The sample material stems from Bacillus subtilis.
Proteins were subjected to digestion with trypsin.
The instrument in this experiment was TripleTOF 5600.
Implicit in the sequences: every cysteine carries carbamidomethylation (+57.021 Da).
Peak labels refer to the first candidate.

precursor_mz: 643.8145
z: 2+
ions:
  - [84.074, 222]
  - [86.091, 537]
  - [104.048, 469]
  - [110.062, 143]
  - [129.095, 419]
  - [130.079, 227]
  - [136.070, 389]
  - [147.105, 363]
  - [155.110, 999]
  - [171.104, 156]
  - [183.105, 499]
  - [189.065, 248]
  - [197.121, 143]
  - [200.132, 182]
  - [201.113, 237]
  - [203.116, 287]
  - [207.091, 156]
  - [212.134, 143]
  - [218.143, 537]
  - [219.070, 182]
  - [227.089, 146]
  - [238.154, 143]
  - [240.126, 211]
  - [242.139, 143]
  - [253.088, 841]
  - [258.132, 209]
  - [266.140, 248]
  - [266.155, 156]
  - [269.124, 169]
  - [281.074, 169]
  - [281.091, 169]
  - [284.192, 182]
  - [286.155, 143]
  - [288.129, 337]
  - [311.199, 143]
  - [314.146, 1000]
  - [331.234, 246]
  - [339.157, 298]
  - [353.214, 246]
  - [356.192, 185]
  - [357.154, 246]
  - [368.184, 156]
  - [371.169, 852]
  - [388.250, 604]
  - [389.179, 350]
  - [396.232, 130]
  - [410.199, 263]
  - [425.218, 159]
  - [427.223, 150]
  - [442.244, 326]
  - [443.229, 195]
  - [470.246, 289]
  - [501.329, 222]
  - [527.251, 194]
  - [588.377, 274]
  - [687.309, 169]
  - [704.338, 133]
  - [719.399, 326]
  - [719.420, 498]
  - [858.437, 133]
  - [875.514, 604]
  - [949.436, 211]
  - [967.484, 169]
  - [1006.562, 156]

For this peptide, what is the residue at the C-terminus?
Lysine, i.e. K.

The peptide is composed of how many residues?
The peptide is 12 residues long.

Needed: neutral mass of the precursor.
Multiplying (m/z − 1.00728) by 2 gives a neutral mass of 1285.614 Da.

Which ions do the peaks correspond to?
281.091 b2
331.234 y3
371.169 b4-H3PO4
388.250 y4
470.246 b5-H3PO4
588.377 y6
719.420 y7
858.437 b9-H3PO4
875.514 y9
1006.562 y10

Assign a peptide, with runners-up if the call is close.
S(ph)IMGVMSLGIAK (confident, 99%)

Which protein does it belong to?
Phosphocarrier protein HPr (ptsH, P08877), residues 46 to 57.

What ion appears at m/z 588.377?
That's y6 at m/z 588.377, in other words the last 6 residues (SLGIAK), charge 1+.